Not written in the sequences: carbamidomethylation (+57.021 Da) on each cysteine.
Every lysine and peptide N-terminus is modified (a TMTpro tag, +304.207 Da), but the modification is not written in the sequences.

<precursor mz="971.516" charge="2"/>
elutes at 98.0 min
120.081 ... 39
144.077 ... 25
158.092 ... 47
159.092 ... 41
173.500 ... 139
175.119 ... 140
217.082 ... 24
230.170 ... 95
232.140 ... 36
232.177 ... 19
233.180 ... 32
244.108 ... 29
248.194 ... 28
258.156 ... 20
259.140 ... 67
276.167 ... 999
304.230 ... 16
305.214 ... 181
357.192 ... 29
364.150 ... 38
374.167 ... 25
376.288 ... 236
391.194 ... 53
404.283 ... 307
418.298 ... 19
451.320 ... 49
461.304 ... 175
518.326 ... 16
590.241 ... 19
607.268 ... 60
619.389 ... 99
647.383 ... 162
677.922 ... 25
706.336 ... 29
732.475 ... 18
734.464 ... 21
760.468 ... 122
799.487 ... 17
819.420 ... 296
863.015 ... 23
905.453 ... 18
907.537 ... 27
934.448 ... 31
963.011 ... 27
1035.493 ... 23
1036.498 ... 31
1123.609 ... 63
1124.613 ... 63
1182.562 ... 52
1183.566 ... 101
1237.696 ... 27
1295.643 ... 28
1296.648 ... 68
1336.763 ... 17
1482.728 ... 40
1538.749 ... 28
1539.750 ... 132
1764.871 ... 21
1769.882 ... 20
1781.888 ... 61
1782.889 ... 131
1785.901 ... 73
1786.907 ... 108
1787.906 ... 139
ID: VGWIFTDLVSEDTR
Est. probability: 99%
Molecular formula: C82[13C]7H137N19[15N]2O27 | Theoretical neutral mass: 1941.0168 Da | Explained intensity: 70% | Bonds covered: 12 of 13 | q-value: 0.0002 | Protein: Nuclear protein localization protein 4 homolog (Nploc4, Q9ES54) | Residues: 308-321 | Taxon: Rattus norvegicus
Ions assigned:
120.081 ... 39 = F immonium
144.077 ... 25 = ?
158.092 ... 47 = y1-NH3+
159.092 ... 41 = W immonium
173.500 ... 139 = ?
175.119 ... 140 = y1+
217.082 ... 24 = int TD
230.170 ... 95 = ?
232.140 ... 36 = ?
232.177 ... 19 = ?
233.180 ... 32 = ?
244.108 ... 29 = int GW
248.194 ... 28 = ?
258.156 ... 20 = y2-H2O+
259.140 ... 67 = y2-NH3+
276.167 ... 999 = y2+
304.230 ... 16 = ?
305.214 ... 181 = cleaved tag
357.192 ... 29 = int GWI
364.150 ... 38 = int FTD
374.167 ... 25 = y3-NH3+
376.288 ... 236 = a1+
391.194 ... 53 = y3+
404.283 ... 307 = b1+
418.298 ... 19 = ?
451.320 ... 49 = ?
461.304 ... 175 = b2+
518.326 ... 16 = ?
590.241 ... 19 = y5-NH3+
607.268 ... 60 = y5+
619.389 ... 99 = a3+
647.383 ... 162 = b3+
677.922 ... 25 = ?
706.336 ... 29 = y6+
732.475 ... 18 = a4+
734.464 ... 21 = ?
760.468 ... 122 = b4+
799.487 ... 17 = ?
819.420 ... 296 = y7+
863.015 ... 23 = ?
905.453 ... 18 = ?
907.537 ... 27 = b5+
934.448 ... 31 = y8+
963.011 ... 27 = p-NH3++
1035.493 ... 23 = y9+
1036.498 ... 31 = ?
1123.609 ... 63 = b7+
1124.613 ... 63 = b7+ isotope
1182.562 ... 52 = y10+
1183.566 ... 101 = ?
1237.696 ... 27 = ?
1295.643 ... 28 = y11+
1296.648 ... 68 = ?
1336.763 ... 17 = ?
1482.728 ... 40 = ?
1538.749 ... 28 = y13+
1539.750 ... 132 = ?
1764.871 ... 21 = ?
1769.882 ... 20 = ?
1781.888 ... 61 = ?
1782.889 ... 131 = ?
1785.901 ... 73 = ?
1786.907 ... 108 = ?
1787.906 ... 139 = ?

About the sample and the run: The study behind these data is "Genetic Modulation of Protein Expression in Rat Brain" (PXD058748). The biological source of the sample is Rattus norvegicus. The sample: material: whole brain. Enzyme: trypsin. Tandem mass spectra were obtained on Orbitrap Fusion by means of HCD fragmentation.